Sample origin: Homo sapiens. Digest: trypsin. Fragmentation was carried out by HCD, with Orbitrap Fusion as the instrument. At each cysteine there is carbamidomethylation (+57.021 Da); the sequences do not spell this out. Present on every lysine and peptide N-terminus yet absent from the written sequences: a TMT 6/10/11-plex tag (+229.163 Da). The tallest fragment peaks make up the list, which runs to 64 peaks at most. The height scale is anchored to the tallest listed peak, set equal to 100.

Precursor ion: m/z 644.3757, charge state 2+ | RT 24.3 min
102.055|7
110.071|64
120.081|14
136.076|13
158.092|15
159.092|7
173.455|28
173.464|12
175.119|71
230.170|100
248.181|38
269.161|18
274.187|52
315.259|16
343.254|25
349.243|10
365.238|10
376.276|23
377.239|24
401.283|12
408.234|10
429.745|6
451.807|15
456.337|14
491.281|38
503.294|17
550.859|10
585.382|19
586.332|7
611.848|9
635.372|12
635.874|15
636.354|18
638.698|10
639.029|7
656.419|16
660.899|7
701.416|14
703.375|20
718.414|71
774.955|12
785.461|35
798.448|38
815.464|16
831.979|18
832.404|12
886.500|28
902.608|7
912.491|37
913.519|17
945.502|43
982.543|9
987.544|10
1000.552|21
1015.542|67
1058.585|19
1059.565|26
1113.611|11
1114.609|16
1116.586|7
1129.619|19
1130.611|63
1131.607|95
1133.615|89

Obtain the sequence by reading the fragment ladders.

Since the precursor at m/z 644.3757 has charge 2+, its neutral mass is 1286.737 Da.

Reading from the C-terminal end, the y series starts at water plus a proton (19.018):
y1 175.119: +156.101 = R
y 503.294: +328.175 = residues left unassigned
y 703.375: +200.081 = a gap that could be A + E
y 945.502: +242.127 = a gap that could be E + L/I
What is left from the last y ion to MH+: 342.24 = L/I with the terminal +229.16

Starting from a proton (1.007), the b series reads from the N-terminus:
b1 343.254: +342.247 = L/I with the terminal +229.16
b2 456.337: +113.083 = L/I
b3 585.382: +129.045 = E
b4 656.419: +71.037 = A
b5 785.461: +129.042 = E
b6 913.519: +128.058 = Q
b7 1000.552: +87.033 = S
From the final b ion to the full peptide (MH+, water subtracted): 269.18 = a gap that could be L/I + R

Between the cleavages of b 1000.552 and y 175.119, by the precursor mass: 113.08 = L/I

LLEAEQSLR matches; calculated mass 1286.740 Da. The ladders do not distinguish L from I.

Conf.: near certain
Labelled peaks: 175.119 (y1) | 503.294 (y4) | 703.375 (y6) | 945.502 (y8) | 343.254 (b1) | 456.337 (b2) | 585.382 (b3) | 656.419 (b4) | 785.461 (b5) | 913.519 (b6) | 1000.552 (b7) | 158.092 (y1-17) | 982.543 (b7-18) | 315.259 (a1) | 635.372 (p-18^2) | 102.055 (immonium E) | 230.170 (tag ion) | 635.874 (p-18^2 M+1)